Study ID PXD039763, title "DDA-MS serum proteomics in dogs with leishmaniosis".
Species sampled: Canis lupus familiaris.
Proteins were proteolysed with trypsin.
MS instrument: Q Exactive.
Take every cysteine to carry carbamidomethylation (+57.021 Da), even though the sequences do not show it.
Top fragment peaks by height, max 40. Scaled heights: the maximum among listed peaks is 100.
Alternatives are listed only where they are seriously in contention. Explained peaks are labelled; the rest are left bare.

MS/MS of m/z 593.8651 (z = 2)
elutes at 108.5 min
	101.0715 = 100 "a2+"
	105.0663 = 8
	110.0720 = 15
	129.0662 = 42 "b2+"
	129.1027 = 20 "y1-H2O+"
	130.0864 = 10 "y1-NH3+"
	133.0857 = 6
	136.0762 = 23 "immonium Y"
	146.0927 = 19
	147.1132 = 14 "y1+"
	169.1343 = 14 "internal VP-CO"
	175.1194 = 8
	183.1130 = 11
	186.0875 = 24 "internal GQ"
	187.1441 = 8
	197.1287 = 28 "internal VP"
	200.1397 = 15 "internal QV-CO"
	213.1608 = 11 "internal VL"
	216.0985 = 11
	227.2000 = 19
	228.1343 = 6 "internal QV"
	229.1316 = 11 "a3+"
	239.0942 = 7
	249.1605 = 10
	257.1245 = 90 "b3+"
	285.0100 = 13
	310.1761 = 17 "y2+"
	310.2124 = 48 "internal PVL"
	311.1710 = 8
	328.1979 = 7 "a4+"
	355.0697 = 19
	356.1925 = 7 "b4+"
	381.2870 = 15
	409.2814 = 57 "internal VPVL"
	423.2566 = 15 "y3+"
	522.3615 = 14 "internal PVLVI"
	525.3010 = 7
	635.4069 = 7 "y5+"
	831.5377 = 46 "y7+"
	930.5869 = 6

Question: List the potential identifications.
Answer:
1) AGQVPVLVIYK (0.99)

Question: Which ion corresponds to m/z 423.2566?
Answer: The m/z 423.2566 peak is y3+, meaning the last 3 residues (IYK), charge 1+.

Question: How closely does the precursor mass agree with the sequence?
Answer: The theoretical m/z is 593.8633, which gives an error of +2.9 ppm.